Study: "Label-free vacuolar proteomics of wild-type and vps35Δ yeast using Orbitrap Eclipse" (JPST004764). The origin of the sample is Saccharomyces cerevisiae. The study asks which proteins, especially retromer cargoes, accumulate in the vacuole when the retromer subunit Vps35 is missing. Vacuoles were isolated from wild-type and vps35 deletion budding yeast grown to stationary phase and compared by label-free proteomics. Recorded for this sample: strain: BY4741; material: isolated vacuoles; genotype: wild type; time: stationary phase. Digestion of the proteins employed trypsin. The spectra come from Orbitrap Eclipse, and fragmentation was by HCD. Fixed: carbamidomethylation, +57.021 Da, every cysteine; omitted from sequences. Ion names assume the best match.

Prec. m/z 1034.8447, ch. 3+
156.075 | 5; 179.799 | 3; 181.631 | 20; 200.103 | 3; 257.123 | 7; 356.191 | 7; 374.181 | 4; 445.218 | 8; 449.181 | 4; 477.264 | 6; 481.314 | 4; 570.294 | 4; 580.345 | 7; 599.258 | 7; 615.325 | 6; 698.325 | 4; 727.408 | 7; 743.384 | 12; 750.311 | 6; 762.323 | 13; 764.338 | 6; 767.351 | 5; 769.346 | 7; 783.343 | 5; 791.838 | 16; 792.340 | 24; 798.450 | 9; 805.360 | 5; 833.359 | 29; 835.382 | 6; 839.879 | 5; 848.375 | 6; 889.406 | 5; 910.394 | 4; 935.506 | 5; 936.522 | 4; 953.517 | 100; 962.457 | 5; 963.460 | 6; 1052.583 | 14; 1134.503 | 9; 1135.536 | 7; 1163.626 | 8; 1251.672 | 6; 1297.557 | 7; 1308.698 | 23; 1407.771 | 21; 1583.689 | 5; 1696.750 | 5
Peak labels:
156.075: y1 +H
374.181: y3 +FA
445.218: y4 +A
615.325: y6 +GL
743.384: y8 +GA
953.517: y10 +PL
477.264: y10^2
1052.583: y11 +V
1251.672: y13 +AQ
1308.698: y14 +G
1407.771: y15 +V
599.258: b6
762.323: b7 +Y
833.359: b8 +A
1134.503: b11 +PGF
1297.557: b12 +Y
791.838: b16^2
848.375: b17^2 +I
1163.626: y12-NH3
698.325: b7-CH4SO
839.879: b17-NH3^2
889.406: b18-NH3^2
805.360: a8
200.103: internal AQ
257.123: internal GAQ
356.191: internal VGAQ
792.340: b16^2 13C
Possible sequences:
#1 GGSM[Oxidation]HLYAPGFYGGNGIVGAQVPLGAGLAFAH: secure, 99%
Formula: C142H208N38O39S; Calculated mass: 3101.5182 Da; Mass error: -1.9 ppm; Backbone bonds with an ion: 16 of 31; Source protein: Pyruvate dehydrogenase E1 component subunit alpha, mitochondrial (PDA1, P16387); Termini: one end was not made by the enzyme; Order taken from the database: G1-L6, P9-F11, G13-G16, A20-Q21, P23-L24, G25-A26, G27-L28, F30-A31